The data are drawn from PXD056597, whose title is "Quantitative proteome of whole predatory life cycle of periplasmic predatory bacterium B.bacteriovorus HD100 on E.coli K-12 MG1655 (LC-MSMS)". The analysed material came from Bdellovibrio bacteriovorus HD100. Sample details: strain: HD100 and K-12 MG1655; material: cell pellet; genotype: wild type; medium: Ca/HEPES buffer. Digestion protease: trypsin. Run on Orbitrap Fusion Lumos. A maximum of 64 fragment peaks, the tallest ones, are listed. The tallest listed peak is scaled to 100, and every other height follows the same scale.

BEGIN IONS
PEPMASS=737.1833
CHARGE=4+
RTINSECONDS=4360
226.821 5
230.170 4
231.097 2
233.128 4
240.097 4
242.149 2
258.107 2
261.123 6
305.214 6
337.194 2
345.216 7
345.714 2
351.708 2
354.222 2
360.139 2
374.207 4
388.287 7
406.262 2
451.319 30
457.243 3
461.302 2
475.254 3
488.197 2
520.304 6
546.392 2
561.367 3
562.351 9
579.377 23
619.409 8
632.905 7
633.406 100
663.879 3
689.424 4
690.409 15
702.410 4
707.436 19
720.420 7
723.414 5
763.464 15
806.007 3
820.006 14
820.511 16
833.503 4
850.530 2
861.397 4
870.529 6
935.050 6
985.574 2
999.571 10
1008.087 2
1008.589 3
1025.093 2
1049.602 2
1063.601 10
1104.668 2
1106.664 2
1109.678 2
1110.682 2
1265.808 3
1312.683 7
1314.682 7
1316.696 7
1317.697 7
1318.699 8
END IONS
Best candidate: [TMTpro]-TNLSLK[TMTpro]PYLTEEQIQQK[TMTpro]
Certainty: low, 50%
Next best: [TMTpro]-TNLSLK[TMTpro]PYITEEQIQQK[TMTpro] [low, 50%]
Fragment annotation, assuming the first: 231.10 (internal TE), 233.13 (internal PY-CO), 240.10 (internal EQ-H2O), 242.15 (internal QI), 258.11 (internal EQ), 261.12 (internal PY), 305.21 (cleaved tag), 354.22 (y3^2+), 360.14 (internal TEE), 374.21 (internal PYL), 406.26 (b1), 451.32 (y1), 475.25 (internal PYLT), 488.20 (internal TEEQ), 520.30 (b2), 546.39 (internal LK[TMTpro]), 561.37 (y2-H2O), 562.35 (y2-NH3), 579.38 (y2), 633.41 (b6^2+), 689.42 (y3-H2O), 690.41 (y3-NH3), 702.41 (b4-H2O), 707.44 (y3), 720.42 (b4), 763.46 (b8^2+), 820.01 (b9^2+), 820.51 (b9^2+ 13C), 833.50 (b5), 870.53 (b10^2+), 935.05 (b11^2+), 999.57 (b12^2+), 1063.60 (b13^2+), 1265.81 (b6)